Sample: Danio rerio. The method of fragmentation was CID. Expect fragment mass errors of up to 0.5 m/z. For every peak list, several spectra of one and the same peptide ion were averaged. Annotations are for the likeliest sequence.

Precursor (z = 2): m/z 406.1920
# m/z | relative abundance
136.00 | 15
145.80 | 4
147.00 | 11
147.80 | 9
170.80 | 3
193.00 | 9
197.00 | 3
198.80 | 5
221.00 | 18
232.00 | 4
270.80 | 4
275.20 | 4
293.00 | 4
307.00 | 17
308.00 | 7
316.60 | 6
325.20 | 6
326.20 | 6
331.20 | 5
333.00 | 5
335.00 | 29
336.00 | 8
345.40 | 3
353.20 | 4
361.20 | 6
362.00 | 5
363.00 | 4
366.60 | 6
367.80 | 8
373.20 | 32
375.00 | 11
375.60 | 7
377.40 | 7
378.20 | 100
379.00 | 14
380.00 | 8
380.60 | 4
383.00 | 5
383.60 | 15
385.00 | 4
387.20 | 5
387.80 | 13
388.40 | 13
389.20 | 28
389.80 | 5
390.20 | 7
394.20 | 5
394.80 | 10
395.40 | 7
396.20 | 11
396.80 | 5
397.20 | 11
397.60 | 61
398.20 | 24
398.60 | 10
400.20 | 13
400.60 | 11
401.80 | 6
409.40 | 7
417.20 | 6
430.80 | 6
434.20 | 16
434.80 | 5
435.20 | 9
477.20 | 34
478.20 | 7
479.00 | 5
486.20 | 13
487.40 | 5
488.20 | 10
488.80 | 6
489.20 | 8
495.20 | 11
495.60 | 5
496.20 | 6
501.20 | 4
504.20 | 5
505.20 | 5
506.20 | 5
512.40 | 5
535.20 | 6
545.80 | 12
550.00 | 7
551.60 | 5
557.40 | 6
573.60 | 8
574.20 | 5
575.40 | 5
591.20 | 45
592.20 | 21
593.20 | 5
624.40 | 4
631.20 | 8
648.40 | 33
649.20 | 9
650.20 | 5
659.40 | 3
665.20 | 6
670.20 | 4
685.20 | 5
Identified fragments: 147.00 (y1), 193.00 (a2), 221.00 (b2), 307.00 (y2 or a3), 335.00 (b3), 378.20 (y3), 434.20 (b4), 477.20 (y4), 478.20 (y4 iso1), 488.20 (b5-NH3), 505.20 (b5), 591.20 (y5), 592.20 (y5 iso1), 631.20 (y6-NH3), 648.40 (y6), 665.20 (b6)
Sequences that fit:
#1 YGNVAC(+57.02)K (prob. 99%)
Mods: carbamidomethylation on C6; Formula: C34H54N10O11S; Calculated monoisotopic mass: 810.3694 Da; Bond coverage: 6 of 6; Order not shown by the fragments: none